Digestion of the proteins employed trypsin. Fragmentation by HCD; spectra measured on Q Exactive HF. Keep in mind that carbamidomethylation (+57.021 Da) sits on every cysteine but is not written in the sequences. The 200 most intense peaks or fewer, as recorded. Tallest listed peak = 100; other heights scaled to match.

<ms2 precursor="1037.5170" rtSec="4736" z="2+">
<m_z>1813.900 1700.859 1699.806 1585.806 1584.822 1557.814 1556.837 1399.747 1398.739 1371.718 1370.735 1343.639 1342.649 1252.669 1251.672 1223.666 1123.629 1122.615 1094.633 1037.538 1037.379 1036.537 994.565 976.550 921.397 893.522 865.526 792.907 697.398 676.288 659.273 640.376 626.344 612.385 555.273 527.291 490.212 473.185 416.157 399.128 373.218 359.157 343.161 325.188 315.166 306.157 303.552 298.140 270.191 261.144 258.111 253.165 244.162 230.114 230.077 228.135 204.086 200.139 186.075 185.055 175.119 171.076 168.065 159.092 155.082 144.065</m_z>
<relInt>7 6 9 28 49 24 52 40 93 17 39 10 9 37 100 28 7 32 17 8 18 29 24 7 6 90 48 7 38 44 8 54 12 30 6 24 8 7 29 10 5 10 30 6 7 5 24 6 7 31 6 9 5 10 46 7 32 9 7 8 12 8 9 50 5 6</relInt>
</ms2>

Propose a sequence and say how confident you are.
{"LREQLGPVTQEFWDNLE": "near certain"}

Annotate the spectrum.
y2 at 261.144 | y4 at 490.212 | y5 at 676.288 | b2 at 270.191 | b4 at 527.291 | b5 at 640.376 | b6 at 697.398 | b8 at 893.522 | b9 at 994.565 | b10 at 1122.615 | b11 at 1251.672 | b11^2+ at 626.344 | b12 at 1398.739 | b13 at 1584.822 | b13^2+ at 792.907 | b14 at 1699.806 | b15 at 1813.900 | y4-NH3 at 473.185 | y5-NH3 at 659.273 | b2-NH3 at 253.165 | b9-H2O at 976.550 | a5 at 612.385 | a8 at 865.526 | a10 at 1094.633 | a11 at 1223.666 | a12 at 1370.735 | GP internal at 155.082 | NL-CO internal at 200.139 | NL internal at 228.135 | DN internal at 230.077 | TQ internal at 230.114 | DNL internal at 343.161 | TQE internal at 359.157 | WDN internal at 416.157 | PVTQE internal at 555.273 | immonium W at 159.092 | b11 M+1 at 1252.669 | b12 M+1 at 1399.747

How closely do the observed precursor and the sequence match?
The deviation from the calculated m/z of 1037.5156 is +1.3 ppm.